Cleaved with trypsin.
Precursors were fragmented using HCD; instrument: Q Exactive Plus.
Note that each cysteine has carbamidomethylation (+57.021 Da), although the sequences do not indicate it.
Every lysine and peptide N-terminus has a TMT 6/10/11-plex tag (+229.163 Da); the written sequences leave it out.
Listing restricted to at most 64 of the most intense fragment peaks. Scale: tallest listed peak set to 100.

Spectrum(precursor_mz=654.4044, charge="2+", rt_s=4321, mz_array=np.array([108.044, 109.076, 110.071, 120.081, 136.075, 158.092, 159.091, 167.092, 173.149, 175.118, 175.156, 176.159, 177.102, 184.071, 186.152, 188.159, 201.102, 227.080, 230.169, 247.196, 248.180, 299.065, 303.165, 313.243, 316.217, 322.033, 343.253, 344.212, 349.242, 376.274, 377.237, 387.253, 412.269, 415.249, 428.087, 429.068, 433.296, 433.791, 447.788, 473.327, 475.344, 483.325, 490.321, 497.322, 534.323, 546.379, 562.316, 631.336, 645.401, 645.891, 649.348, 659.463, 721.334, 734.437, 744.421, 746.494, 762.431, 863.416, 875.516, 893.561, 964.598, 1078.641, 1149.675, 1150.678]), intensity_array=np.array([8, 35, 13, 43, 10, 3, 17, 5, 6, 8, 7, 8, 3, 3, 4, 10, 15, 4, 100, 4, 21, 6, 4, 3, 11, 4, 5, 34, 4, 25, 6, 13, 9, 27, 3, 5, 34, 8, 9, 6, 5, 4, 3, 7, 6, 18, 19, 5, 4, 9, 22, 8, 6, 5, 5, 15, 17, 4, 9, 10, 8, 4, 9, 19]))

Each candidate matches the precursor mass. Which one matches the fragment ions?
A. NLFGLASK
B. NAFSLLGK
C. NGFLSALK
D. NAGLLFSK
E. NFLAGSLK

B, peptide NAFSLLGK. b and y ions matched in the spectrum: 3 for A, 13 for B, 3 for C, 5 for D and 3 for E.

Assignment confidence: 99%
Labelled peaks:
- Imm-F, 120.08
- cleaved tag, 230.17
- a1, 316.22
- b1, 344.21
- y1, 376.27
- a2, 387.25
- b2, 415.25
- y2, 433.30
- a3, 534.32
- y3, 546.38
- b3, 562.32
- b4-18, 631.34
- precursor-18^2, 645.40
- precursor-17^2, 645.89
- b4, 649.35
- y4, 659.46
- a5, 734.44
- b5-18, 744.42
- y5, 746.49
- b5, 762.43
- b6, 875.52
- y6, 893.56
- y7, 964.60